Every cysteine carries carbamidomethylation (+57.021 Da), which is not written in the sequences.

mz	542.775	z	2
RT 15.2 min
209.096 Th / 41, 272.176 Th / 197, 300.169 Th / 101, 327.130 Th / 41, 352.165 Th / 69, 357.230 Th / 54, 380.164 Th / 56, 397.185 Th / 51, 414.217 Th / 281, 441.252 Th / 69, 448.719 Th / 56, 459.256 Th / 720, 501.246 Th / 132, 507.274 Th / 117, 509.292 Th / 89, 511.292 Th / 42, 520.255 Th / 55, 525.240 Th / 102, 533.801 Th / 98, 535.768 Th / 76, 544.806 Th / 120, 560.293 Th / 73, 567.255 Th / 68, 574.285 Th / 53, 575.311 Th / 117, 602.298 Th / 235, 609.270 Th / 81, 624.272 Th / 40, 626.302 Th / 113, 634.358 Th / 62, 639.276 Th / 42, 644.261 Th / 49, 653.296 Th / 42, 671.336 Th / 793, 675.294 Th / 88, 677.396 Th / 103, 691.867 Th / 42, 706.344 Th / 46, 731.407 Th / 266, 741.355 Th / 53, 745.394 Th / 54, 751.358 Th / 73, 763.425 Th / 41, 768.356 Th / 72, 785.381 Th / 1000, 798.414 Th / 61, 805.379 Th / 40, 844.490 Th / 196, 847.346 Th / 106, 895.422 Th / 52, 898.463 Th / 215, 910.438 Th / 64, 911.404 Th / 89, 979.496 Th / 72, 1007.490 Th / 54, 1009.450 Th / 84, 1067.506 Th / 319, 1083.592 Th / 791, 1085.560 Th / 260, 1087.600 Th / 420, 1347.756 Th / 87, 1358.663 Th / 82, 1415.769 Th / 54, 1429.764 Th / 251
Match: WLNPDPSQK
Estimated confidence: 0.99
Chemical formula: C49H73N13O15; Share of listed intensity explained: 40%; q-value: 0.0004; Neutral mass: 1083.535 Da
Annotation: y4 = 459.26; y5 +D = 574.29; y6 +P = 671.34; y7 +N = 785.38; y8 +L = 898.46; b2 +WL = 300.17; b3 +N = 414.22; b5 +PD = 626.30; y4-H2O = 441.25; y7-NH3 = 768.36; b3-NH3 = 397.19; b5-NH3 = 609.27; a2 = 272.18; int NPD = 327.13

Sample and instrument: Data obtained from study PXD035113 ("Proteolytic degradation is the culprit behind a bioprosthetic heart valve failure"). The sample analysed here came from Homo sapiens. The study asks which factors drive structural valve deterioration of bioprosthetic heart valves fixed with ethylene glycol diglycidyl ether (EGDE) instead of glutaraldehyde. Proteomes of EGDE-treated bioprosthetic valves explanted because of structural valve deterioration were compared with native aortic valves excised for calcific aortic valve disease. Cleaved with trypsin. The instrument was maXis.